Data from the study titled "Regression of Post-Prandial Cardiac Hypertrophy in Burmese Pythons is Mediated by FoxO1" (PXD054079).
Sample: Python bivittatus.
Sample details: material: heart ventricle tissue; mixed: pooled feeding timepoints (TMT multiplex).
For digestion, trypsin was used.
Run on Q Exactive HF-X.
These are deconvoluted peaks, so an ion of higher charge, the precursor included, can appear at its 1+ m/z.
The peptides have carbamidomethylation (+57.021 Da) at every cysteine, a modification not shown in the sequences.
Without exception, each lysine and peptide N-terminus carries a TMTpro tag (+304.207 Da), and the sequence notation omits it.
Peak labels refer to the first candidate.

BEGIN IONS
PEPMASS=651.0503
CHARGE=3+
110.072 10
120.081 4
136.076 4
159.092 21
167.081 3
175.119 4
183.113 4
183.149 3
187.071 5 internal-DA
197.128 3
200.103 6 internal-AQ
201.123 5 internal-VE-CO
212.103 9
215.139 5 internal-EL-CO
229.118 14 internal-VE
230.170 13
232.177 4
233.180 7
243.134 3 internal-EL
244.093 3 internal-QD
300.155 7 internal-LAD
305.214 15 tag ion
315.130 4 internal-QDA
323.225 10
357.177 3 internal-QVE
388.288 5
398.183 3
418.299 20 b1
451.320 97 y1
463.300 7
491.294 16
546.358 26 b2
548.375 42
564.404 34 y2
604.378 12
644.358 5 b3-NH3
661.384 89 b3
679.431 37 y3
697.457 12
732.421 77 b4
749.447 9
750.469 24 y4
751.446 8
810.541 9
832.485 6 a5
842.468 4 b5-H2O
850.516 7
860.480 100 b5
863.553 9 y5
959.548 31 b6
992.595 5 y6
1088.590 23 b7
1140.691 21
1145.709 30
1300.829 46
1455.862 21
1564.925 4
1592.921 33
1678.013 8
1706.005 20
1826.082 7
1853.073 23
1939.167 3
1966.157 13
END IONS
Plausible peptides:
- LQDAQVELADIK: very high
Mods: only the fixed ones
Precursor mass error: +0.4 ppm
Bonds covered: 11 of 11
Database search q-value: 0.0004
Species: Python bivittatus
Order not shown by the fragments: none